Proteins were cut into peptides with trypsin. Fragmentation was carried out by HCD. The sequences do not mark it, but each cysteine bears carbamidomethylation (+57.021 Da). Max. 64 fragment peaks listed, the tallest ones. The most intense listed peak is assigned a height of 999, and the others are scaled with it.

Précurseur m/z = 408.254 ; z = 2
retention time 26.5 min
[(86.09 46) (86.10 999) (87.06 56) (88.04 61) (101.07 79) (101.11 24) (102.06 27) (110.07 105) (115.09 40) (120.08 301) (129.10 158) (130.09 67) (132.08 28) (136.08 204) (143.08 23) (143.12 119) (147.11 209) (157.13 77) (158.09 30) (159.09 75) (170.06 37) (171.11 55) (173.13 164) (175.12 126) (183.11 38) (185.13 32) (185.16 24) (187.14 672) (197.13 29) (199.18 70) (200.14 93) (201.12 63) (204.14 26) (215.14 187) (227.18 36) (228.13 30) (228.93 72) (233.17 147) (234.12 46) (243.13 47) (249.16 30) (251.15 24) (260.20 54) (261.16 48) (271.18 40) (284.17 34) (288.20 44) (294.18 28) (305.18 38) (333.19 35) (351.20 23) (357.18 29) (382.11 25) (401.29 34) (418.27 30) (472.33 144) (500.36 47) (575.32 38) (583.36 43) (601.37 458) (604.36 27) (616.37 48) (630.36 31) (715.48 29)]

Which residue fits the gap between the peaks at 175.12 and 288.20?
The distance between the peaks is 113.08, which fits the residue mass of leucine or isoleucine (L/I), 113.08.

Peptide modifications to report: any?
Modifications to report: none.

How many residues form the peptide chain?
Residue count: 7.

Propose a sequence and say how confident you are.
TLEAIIR
Assignment confidence: near certain

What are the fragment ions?
86.10: L/I immonium
102.06: E immonium
157.13: internal-AI-CO
158.09: y1-NH3
175.12: y1
185.13: internal-AI
187.14: a2
197.13: b2-H2O
199.18: internal-II-CO
215.14: b2
227.18: internal-II
243.13: internal-LE
271.18: y2-NH3
288.20: y2
401.29: y3
472.33: y4
583.36: y5-H2O
601.37: y5